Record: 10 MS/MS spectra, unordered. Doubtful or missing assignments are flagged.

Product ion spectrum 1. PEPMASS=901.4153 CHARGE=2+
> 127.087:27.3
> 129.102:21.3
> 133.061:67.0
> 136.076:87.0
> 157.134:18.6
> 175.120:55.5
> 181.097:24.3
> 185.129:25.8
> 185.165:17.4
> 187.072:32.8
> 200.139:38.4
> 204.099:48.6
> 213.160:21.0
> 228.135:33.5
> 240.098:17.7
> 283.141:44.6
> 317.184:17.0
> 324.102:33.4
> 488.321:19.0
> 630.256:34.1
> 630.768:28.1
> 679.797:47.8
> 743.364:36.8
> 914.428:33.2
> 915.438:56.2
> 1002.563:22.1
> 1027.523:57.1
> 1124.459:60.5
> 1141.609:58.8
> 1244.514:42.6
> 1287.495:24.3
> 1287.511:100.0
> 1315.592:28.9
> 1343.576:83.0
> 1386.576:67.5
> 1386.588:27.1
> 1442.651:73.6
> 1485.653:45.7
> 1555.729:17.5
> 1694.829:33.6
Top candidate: YC[Carbamidomethyl]EK[Carbamyl]EFSHYVVLAN
Chance of being right: 85%
Elemental formula: C81H116N20O25S; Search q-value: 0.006
Identified fragments: {"133.061": "y1+", "136.076": "immonium Y", "187.072": "y2-NH3+", "204.099": "y2+", "317.184": "y3+", "324.102": "b2+", "1124.459": "b8+", "1287.511": "b9+", "1386.576": "b10+", "1485.653": "b11+"}

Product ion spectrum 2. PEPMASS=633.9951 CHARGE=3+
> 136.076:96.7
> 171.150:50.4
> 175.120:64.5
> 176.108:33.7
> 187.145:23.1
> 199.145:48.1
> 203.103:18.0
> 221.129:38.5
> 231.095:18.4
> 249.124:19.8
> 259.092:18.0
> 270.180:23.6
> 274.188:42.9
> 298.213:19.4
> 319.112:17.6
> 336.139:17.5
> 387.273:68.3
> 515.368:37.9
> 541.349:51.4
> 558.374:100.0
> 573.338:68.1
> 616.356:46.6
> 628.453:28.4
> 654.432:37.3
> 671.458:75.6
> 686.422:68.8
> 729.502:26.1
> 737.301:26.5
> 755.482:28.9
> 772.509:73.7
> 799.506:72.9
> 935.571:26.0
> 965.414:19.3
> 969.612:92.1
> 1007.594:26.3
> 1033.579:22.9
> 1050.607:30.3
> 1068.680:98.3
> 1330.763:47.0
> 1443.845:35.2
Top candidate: FTTEEEIDYTIK[Carbamyl]LVR
Chance of being right: 90%
Elemental formula: C85H134N20O29; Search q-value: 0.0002
Identified fragments: {"136.076": "immonium Y", "175.120": "y1+", "203.103": "internal TT", "221.129": "a2+", "231.095": "internal TE", "249.124": "b2+", "259.092": "internal EE", "274.188": "y2+", "387.273": "y3+", "541.349": "y4-NH3+", "558.374": "y4+", "573.338": "y9-H2O++", "654.432": "y5-NH3+", "671.458": "y5+", "737.301": "b6+", "755.482": "y6-NH3+", "772.509": "y6+", "935.571": "y7+", "965.414": "b8+", "1033.579": "y8-NH3+", "1050.607": "y8+"}

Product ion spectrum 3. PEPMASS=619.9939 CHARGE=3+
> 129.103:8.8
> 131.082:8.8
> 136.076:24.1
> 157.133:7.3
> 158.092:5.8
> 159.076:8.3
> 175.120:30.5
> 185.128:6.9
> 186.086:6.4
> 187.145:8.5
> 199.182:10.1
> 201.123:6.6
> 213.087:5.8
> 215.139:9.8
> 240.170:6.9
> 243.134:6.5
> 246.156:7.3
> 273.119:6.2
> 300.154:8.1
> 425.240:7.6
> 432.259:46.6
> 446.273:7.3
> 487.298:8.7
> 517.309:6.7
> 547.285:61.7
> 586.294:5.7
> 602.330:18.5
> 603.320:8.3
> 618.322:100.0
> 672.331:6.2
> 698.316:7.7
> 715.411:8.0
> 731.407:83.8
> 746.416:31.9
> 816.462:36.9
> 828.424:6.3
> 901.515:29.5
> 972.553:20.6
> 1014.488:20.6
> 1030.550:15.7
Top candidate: SANAAK[Carbamyl]EIEGLIADSVAR
Chance of being right: 85%
Elemental formula: C77H132N24O29; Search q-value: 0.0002
Identified fragments: {"131.082": "a2+", "157.133": "internal IA-CO", "158.092": "y1-NH3+", "159.076": "b2+", "175.120": "y1+", "185.128": "internal IA", "186.086": "internal AN", "215.139": "internal EI-CO", "243.134": "internal EI", "246.156": "y2+", "273.119": "b3+", "300.154": "internal IEG", "432.259": "y4+", "547.285": "y5+", "586.294": "b6+", "618.322": "y6+", "698.316": "b7-NH3+", "731.407": "y7+", "828.424": "b8+", "901.515": "y9+", "1014.488": "b10+", "1030.550": "y10+"}

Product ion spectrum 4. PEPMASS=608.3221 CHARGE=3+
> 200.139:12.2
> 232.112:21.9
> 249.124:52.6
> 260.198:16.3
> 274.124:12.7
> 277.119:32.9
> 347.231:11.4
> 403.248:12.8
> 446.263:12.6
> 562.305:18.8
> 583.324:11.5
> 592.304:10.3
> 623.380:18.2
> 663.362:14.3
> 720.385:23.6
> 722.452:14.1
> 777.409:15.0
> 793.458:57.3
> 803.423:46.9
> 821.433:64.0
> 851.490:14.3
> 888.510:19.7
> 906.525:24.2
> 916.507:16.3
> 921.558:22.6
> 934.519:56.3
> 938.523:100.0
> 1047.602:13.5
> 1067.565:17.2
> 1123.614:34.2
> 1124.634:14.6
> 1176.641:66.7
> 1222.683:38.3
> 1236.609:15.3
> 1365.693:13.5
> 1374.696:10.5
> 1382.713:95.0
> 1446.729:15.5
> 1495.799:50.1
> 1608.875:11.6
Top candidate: [Carbamyl]-MATSIKQGTATASLMLR
Chance of being right: 35%
Other contenders: RLAKSM[Oxidation]GGDITVSSQAGK at M+1 (prob. 20%)
More than one peptide fits the precursor and some of the fragments.
Identified fragments, assuming the first: {"803.423": "b7+"}

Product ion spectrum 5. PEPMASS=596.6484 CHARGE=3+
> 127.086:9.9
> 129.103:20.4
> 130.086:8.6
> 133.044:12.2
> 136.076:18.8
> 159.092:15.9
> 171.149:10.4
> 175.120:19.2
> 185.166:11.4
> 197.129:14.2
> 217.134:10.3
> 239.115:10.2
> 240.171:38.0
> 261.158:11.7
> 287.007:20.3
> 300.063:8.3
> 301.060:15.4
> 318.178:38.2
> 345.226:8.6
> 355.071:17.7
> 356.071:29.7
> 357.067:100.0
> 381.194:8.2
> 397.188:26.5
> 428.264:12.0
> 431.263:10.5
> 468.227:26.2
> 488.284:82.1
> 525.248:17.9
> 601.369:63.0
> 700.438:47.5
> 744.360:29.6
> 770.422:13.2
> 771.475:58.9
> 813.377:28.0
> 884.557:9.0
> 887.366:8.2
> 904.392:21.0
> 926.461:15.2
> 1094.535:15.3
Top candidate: K[Carbamyl]LADSADC[Carbamidomethyl]LAVLGIGGGK
Chance of being right: 75%
Other contenders: [Carbamyl]-KLADSADC[Carbamidomethyl]LAVLGIGGGK (prob. 5%)
These differ only in where the modification sits.
Identified fragments, assuming the first: {"129.103": "y1-H2O+", "130.086": "y1-NH3+", "133.044": "immonium C(cam)", "261.158": "y3+", "318.178": "y4+", "431.263": "y5+", "488.284": "y6+", "601.369": "y7+", "700.438": "y8+", "744.360": "b7+", "771.475": "y9+", "884.557": "y10+", "887.366": "b8-NH3+", "904.392": "b8+"}

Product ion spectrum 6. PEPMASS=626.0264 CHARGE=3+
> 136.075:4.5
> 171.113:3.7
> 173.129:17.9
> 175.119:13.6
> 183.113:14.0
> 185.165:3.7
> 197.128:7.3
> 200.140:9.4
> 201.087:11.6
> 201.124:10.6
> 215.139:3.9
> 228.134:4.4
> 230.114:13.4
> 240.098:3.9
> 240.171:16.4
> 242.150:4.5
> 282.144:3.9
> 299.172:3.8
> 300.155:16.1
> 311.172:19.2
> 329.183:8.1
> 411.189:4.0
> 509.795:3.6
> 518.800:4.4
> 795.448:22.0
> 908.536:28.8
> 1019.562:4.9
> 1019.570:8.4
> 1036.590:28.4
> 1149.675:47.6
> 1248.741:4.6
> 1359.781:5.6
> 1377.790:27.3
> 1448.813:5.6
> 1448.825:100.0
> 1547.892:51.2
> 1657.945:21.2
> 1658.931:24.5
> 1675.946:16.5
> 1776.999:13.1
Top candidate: VTQVAEVLQLAH[Carbamidomethyl]LLER
Chance of being right: 60%
Other contenders: VTQVAEVLQLAHLLE[Carbamidomethyl]R (prob. 15%)
These differ only in where the modification sits.
Identified fragments, assuming the first: {"171.113": "internal VA", "173.129": "a2+", "175.119": "y1+", "183.113": "b2-H2O+", "200.140": "internal QV-CO", "201.087": "internal AE", "201.124": "b2+", "228.134": "internal QV", "230.114": "internal TQ", "242.150": "internal LQ", "282.144": "internal VAE-H2O", "299.172": "internal QVA", "300.155": "internal VAE", "311.172": "b3-H2O+", "329.183": "b3+", "509.795": "y8-H2O++", "518.800": "y8++", "795.448": "y6+", "908.536": "y7+", "1019.562": "y8-NH3+", "1036.590": "y8+", "1149.675": "y9+", "1248.741": "y10+", "1359.781": "y11-H2O+", "1377.790": "y11+", "1448.825": "y12+", "1547.892": "y13+", "1657.945": "y14-H2O+", "1658.931": "y14-NH3+", "1675.946": "y14+", "1776.999": "y15+"}

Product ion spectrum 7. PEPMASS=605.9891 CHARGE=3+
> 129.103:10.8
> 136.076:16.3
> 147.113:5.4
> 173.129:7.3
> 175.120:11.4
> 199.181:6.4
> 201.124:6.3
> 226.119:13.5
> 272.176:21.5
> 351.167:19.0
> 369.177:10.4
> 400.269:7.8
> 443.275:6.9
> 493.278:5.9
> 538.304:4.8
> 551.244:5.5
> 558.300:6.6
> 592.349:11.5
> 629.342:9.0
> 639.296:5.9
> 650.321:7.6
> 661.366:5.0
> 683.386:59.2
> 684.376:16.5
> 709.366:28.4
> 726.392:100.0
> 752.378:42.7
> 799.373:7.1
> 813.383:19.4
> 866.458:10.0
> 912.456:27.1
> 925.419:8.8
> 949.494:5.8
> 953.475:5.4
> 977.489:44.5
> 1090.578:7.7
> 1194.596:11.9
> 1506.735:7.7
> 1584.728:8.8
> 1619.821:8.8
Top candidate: ILEHVC[Carbamidomethyl]PQIPADK[Carbamyl]PR
Chance of being right: 90%
Elemental formula: C79H130N24O23S; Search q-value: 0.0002
Identified fragments: {"175.120": "y1+", "199.181": "a2+", "226.119": "internal PQ", "272.176": "y2+", "443.275": "y3+", "493.278": "b4+", "558.300": "y4+", "592.349": "b5+", "629.342": "y5+", "709.366": "y6-NH3+", "726.392": "y6+", "752.378": "b6+", "949.494": "a8+", "977.489": "b8+", "1090.578": "b9+"}

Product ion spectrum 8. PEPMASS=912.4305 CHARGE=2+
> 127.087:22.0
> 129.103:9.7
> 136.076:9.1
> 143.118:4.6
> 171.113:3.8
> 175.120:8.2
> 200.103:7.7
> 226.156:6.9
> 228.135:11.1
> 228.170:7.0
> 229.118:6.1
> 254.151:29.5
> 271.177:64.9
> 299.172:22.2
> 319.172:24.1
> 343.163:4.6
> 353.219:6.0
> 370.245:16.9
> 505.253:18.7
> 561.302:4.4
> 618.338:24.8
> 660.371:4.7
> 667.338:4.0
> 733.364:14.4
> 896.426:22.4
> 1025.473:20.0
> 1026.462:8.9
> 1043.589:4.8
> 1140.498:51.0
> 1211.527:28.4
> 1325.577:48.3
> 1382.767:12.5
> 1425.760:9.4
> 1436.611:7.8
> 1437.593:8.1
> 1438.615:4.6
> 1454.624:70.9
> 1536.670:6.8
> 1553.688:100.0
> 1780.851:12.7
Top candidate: VK[Carbamyl]VENADEYDLWGSR
Chance of being right: 80%
Other contenders: [Carbamyl]-VKVENADEYDLWGSR (prob. 10%)
These differ only in where the modification sits.
Identified fragments, assuming the first: {"136.076": "immonium Y", "175.120": "y1+", "229.118": "internal VE", "254.151": "b2-NH3+", "271.177": "b2+", "319.172": "y3+", "343.163": "internal VEN", "353.219": "b3-NH3+", "370.245": "b3+", "505.253": "y4+", "618.338": "y5+", "667.338": "b6-NH3+", "733.364": "y6+", "896.426": "y7+", "1025.473": "y8+", "1026.462": "y8+ isotope", "1140.498": "y9+", "1211.527": "y10+", "1325.577": "y11+", "1436.611": "y12-H2O+", "1437.593": "y12-NH3+", "1438.615": "y12-NH3+ isotope", "1454.624": "y12+", "1536.670": "y13-NH3+", "1553.688": "y13+"}

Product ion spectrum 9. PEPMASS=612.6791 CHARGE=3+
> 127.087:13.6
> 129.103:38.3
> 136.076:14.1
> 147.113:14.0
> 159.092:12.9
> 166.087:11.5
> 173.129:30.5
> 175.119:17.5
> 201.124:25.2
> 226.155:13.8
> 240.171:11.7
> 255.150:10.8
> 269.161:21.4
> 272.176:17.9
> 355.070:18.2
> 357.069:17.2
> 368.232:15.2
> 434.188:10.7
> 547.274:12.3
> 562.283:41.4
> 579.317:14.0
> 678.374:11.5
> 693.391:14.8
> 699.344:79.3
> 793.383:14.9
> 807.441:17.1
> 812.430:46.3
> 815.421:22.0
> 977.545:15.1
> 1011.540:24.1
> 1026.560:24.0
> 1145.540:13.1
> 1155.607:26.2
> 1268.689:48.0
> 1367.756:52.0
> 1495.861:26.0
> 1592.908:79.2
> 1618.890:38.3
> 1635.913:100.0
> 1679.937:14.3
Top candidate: no confident match

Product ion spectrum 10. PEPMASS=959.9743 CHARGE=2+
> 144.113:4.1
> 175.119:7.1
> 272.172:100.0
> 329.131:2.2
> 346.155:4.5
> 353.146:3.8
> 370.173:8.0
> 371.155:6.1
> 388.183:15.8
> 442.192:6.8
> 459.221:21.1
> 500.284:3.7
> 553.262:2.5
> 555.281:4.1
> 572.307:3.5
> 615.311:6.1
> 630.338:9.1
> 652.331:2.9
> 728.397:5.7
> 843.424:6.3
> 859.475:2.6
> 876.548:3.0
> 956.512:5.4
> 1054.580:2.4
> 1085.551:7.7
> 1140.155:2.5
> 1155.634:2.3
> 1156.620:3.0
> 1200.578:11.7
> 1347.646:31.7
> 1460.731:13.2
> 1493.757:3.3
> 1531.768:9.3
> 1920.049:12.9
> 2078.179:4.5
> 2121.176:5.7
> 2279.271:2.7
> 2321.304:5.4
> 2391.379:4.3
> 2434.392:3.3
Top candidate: DTK[Carbamyl]AIFDELDIDIDPR
Chance of being right: 85%
Other contenders: [Carbamyl]-DTKAIFDELDIDIDPR (prob. 5%)
These differ only in where the modification sits.
Elemental formula: C83H131N21O31
Identified fragments, assuming the first: {"175.119": "y1+", "272.172": "y2+", "370.173": "b3-H2O+", "371.155": "b3-NH3+", "388.183": "b3+", "442.192": "b4-NH3+", "459.221": "b4+", "500.284": "y4+", "555.281": "b5-NH3+", "572.307": "b5+", "615.311": "y5+", "728.397": "y6+", "843.424": "y7+", "956.512": "y8+", "1085.551": "y9+", "1200.578": "y10+", "1347.646": "y11+", "1460.731": "y12+", "1531.768": "y13+"}

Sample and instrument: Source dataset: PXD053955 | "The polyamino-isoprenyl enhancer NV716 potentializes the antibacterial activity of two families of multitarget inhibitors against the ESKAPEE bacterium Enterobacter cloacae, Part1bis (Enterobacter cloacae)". The sample was prepared from Enterobacter cloacae. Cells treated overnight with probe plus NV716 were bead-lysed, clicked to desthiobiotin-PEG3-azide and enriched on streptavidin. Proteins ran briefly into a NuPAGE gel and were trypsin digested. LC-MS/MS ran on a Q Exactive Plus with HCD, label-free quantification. The proteins were cleaved with trypsin. The peptides were measured on Q Exactive Plus. Peaks come from MaxQuant's processed lists, in which most multiply charged fragments are given as 1+.